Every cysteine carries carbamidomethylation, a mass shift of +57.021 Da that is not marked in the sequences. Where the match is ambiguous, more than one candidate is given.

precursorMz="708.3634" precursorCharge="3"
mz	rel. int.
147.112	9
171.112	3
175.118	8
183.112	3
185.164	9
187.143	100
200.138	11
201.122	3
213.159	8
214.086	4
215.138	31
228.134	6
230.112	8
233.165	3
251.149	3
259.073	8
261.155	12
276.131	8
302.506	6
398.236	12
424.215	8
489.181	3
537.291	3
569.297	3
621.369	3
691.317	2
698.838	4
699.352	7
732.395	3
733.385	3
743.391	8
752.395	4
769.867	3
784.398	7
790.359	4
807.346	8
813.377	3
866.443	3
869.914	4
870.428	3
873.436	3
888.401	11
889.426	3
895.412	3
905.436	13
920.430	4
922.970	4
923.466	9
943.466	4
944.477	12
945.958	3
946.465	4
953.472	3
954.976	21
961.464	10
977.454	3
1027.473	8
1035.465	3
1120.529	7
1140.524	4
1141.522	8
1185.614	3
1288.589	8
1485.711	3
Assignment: TIVALSHLM[Oxidation]TSSNSQLYNK
Confidence: confident, 99%
Modifications: oxidation on M9; Chemical formula: C91H151N25O31S; Theoretical neutral mass: 2122.0729 Da; Mass error: -2.1 ppm; Bond coverage: 12 of 18; Order not shown by the fragments: T1-I2, H7-L8, M9-S11, S14-L16
Assignments: 147.11 [y1], 171.11 [internal VA], 183.11 [internal LS-H2O], 185.16 [internal IV-CO], 187.14 [a2], 201.12 [internal LS], 213.16 [internal IV], 215.14 [b2], 251.15 [internal HL], 261.16 [y2], 424.22 [y3], 752.40 [y6], 769.87 [y13 2+], 813.38 [y14 2+], 866.44 [y7], 869.91 [y15 2+], 873.44 [y16-CH4SO 2+], 905.44 [y16 2+], 922.97 [b17-H2O 2+], 923.47 [b17-NH3 2+], 945.96 [y17-H2O 2+], 946.47 [y17-NH3 2+], 953.47 [y8], 954.98 [y17 2+], 1288.59 [y11]

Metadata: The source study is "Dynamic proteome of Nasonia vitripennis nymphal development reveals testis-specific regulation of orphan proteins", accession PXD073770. Derived from Nasonia vitripennis. Proteins were proteolysed with trypsin. Run on Q Exactive HF.